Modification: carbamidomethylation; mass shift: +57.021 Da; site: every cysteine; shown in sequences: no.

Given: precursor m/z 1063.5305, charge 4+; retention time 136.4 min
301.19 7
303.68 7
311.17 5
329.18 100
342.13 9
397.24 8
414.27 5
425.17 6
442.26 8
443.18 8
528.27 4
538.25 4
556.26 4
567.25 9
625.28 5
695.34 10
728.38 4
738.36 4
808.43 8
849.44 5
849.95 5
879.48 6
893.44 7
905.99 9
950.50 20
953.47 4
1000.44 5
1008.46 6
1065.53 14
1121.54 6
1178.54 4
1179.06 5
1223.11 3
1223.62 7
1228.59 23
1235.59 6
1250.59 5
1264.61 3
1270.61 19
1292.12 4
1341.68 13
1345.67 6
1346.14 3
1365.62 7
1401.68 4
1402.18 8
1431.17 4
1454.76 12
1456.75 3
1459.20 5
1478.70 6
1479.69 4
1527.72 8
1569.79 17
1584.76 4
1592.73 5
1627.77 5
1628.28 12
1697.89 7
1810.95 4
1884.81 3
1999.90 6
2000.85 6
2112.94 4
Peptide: TNLLPEDTISLHDIEDLNYEDIKDLLYDAALKNYDR
Match confidence: 0.99
Modified residues: none | Chemical formula: C188H292N46O66 | Calculated mass: 4250.0907 Da | Error: +0.5 ppm | Bond coverage: 19 of 35 | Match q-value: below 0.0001
Peak labels:
* 567.25 = y4
* 695.34 = y5
* 808.43 = y6
* 879.48 = y7
* 950.50 = y8
* 1065.53 = y9
* 1228.59 = y10
* 1341.68 = y11
* 1454.76 = y12
* 1569.79 = y13
* 1697.89 = y14
* 849.44 = y14^2+
* 1810.95 = y15
* 905.99 = y15^2+
* 1223.11 = y20^2+
* 1401.68 = y23^2+
* 1459.20 = y24^2+
* 1527.72 = y25^2+
* 1627.77 = y27^2+
* 1270.61 = y32^3+
* 329.18 = b3
* 442.26 = b4
* 311.17 = b3-H2O
* 1584.76 = b27-H2O^2+
* 301.19 = a3
* 414.27 = a4
* 342.13 = int PED
* 443.18 = int PEDT
* 556.26 = int PEDTI
* 849.95 = y14^2+ M+1
* 1223.62 = y20^2+ M+1
* 1402.18 = y23^2+ M+1
* 1628.28 = y27^2+ M+1

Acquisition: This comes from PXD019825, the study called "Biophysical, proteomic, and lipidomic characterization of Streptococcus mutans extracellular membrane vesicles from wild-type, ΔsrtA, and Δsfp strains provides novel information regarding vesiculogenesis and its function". organism=Streptococcus mutans serotype C. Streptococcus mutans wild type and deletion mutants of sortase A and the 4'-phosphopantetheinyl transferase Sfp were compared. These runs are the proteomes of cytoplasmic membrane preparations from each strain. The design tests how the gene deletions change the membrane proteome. The sample: material: cytoplasmic membrane; medium: Terleckyj defined medium; genotype: wild type. Peptides were produced with trypsin as the protease. Measurements were performed with Q Exactive HF as the instrument.